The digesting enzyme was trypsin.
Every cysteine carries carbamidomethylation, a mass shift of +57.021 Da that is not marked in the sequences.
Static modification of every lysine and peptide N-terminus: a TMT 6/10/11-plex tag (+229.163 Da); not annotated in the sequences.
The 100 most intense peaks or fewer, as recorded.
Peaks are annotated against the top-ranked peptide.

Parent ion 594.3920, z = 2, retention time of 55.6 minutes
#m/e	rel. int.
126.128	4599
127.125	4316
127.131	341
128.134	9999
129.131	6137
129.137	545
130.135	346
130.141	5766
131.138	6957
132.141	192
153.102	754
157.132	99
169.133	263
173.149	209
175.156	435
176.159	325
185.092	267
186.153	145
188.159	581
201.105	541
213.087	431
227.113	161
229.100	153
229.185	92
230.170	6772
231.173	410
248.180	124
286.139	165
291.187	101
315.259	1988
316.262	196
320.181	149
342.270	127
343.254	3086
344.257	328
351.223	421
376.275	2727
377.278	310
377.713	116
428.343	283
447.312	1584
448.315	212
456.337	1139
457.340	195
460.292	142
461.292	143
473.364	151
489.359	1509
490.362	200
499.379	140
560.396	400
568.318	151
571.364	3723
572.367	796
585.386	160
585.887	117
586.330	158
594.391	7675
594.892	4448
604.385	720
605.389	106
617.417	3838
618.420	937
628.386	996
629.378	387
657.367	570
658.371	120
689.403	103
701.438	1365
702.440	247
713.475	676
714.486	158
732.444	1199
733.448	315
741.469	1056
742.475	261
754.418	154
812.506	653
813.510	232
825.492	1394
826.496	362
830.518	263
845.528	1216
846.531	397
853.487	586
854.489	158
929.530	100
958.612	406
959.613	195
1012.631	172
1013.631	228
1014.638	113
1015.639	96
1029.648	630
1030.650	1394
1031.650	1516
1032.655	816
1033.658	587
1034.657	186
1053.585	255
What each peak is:
126.128 reporter ion
127.125 reporter ion
127.131 reporter ion
128.134 reporter ion
129.131 reporter ion
129.137 reporter ion
130.135 reporter ion
130.141 reporter ion
131.138 reporter ion
132.141 reporter ion isotope
230.170 intact tag
231.173 intact tag isotope
286.139 internal LDG
315.259 a(1)
316.262 a(1) isotope
343.254 b(1)
344.257 b(1) isotope
376.275 y(1)
377.278 y(1) isotope
428.343 a(2)
447.312 y(2)
448.315 y(2) isotope
456.337 b(2)
457.340 b(2) isotope
560.396 y(3)
571.364 b(3)
572.367 b(3) isotope
585.386 prec-H2O++
585.887 prec-H2O++ isotope
594.391 prec++
594.892 prec++ isotope
617.417 y(4)
618.420 y(4) isotope
628.386 b(4)
713.475 a(5)
732.444 y(5)
733.448 y(5) isotope
741.469 b(5)
742.475 b(5) isotope
812.506 b(6)
813.510 b(6) isotope
845.528 y(6)
846.531 y(6) isotope
Top candidate: LLDGLAK (prob. 0.98)
Mods: only the fixed ones | Elemental formula: C49[13C]8H100N10[15N]2O14 | Calculated mass: 1186.7691 Da | Mass error: +0.3 ppm | Matched intensity: 80% | Residues the ladder does not order: none